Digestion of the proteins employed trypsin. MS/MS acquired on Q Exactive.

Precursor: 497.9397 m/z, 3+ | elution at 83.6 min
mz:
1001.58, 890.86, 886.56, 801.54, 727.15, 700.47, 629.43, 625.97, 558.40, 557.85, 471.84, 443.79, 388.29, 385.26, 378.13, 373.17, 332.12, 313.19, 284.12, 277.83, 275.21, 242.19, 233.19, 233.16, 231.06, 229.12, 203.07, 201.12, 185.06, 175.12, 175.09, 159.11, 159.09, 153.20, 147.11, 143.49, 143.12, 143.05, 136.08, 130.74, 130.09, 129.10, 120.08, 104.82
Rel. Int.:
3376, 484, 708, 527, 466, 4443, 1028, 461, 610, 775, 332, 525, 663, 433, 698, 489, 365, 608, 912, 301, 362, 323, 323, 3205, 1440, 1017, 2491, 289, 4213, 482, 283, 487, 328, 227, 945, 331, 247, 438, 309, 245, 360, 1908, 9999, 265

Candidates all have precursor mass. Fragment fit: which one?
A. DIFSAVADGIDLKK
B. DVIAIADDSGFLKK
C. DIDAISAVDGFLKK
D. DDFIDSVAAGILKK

(D)
Per candidate, the matched b and y ions number 4 for A, 3 for B, 4 for C and 11 for D.

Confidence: very strong
Annotation: immonium F at 120.08, y7 at 700.47, a2 at 203.07, y1-H2O at 129.10, b2 at 231.06, y6 at 629.43, int. ID at 229.12, y1 at 147.11, y11²⁺ at 557.85, y9 at 886.56, b3 at 378.13, y3 at 388.29, y5 at 558.40, int. AAGI at 313.19, y9²⁺ at 443.79, int. DSVA at 373.17, y2 at 275.21, y1-NH3 at 130.09, int. LK at 242.19, int. ID-CO at 201.12